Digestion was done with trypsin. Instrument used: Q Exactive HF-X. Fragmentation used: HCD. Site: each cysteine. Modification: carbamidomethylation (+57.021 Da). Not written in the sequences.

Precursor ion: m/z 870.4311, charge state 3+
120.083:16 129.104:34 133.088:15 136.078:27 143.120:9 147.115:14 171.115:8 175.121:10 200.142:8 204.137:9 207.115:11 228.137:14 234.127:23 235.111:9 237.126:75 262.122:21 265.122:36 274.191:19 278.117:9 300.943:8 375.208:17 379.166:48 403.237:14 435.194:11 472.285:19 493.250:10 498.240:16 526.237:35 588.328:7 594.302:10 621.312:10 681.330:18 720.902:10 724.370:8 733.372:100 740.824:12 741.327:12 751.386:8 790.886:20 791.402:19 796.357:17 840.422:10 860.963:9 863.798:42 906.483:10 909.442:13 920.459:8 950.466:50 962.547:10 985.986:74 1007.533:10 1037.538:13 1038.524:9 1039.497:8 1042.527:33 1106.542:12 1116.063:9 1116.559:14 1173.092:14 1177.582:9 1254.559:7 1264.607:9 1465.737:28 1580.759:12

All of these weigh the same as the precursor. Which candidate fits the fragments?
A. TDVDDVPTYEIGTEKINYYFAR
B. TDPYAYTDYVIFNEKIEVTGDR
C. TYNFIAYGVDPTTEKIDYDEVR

(C)

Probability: 99%
Annotated peaks: 175.12: y1; 274.19: y2; 403.24: y3; 681.33: y5; 796.36: y6; 909.44: y7; 1037.54: y8; 1465.74: y12; 733.37: y12^2+; 1580.76: y13; 790.89: y13^2+; 840.42: y14^2+; 950.47: y16^2+; 985.99: y17^2+; 1042.53: y18^2+; 1116.06: y19^2+; 1173.09: y20^2+; 265.12: b2; 379.17: b3; 526.24: b4; 724.37: y12-H2O^2+; 621.31: b5-H2O; 237.13: a2; 498.24: a4; 207.12: int AY-CO; 234.13: int NF-CO; 235.11: int AY; 262.12: int NF; 278.12: int YN; 375.21: int NFI; 435.19: int YGVD; 472.29: int TEKI; 120.08: F immonium; 136.08: Y immonium; 1116.56: y19^2+ M+1